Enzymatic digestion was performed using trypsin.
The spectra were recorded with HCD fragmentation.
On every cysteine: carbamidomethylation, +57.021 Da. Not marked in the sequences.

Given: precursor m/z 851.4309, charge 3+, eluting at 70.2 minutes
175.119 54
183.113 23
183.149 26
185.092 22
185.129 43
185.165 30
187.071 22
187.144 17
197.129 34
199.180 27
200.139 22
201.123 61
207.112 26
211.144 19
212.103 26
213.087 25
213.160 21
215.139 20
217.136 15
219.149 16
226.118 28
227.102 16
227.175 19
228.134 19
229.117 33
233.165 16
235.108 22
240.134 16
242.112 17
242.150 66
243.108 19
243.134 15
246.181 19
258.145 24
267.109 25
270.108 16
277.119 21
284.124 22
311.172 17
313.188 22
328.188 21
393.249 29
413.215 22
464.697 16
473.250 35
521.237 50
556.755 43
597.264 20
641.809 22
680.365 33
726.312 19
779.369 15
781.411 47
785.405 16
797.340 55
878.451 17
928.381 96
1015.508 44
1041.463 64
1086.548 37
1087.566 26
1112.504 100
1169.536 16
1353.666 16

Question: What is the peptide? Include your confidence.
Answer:
  SATAHEEAMLAIGALAYATGTEFVK	0.99

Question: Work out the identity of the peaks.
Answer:
185.129 → int. LA
197.129 → y3^2
207.112 → int. AY-28
235.108 → int. AY
242.112 → b3-18
242.150 → int. AIG
246.181 → y2
267.109 → int. HE
277.119 → int. EF
313.188 → int. AIGA
393.249 → y3
464.697 → b9^2
521.237 → b10^2
556.755 → b11^2
597.264 → b6
641.809 → b13^2
680.365 → y6
726.312 → b7
781.411 → y7
797.340 → b8
928.381 → b9
1015.508 → y9
1041.463 → b10
1086.548 → y10
1112.504 → b11